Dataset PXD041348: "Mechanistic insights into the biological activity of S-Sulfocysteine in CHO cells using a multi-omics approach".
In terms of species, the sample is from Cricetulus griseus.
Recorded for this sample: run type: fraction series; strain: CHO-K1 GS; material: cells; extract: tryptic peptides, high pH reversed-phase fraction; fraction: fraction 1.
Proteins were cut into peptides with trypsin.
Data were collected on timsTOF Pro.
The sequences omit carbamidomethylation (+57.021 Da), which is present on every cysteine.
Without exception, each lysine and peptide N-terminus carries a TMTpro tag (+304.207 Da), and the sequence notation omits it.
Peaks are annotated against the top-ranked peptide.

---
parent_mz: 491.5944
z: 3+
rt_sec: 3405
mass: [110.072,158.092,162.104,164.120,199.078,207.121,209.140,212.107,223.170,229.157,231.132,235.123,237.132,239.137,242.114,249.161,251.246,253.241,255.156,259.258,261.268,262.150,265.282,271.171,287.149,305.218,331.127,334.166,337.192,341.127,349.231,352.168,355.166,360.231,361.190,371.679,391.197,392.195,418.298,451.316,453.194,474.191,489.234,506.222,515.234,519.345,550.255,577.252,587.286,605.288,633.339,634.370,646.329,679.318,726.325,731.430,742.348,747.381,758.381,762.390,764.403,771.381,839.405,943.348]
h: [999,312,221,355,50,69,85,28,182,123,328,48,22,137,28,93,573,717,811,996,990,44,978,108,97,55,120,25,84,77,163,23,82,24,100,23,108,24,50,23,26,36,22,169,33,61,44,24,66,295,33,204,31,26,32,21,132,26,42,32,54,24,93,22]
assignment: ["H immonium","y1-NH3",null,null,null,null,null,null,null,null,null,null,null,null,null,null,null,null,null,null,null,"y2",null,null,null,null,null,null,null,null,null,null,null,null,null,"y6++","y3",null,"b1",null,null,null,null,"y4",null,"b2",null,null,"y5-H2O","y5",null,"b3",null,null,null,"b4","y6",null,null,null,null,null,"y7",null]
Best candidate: LTDPHVDESR
Confidence in the match: very high
PTMs: only the fixed ones; Elemental formula: C56[13C]7H102N16[15N]2O22; Backbone bonds with an ion: 8 of 9; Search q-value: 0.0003; Protein's organism: Cricetulus griseus; Residues whose order the peaks leave open: S9-R10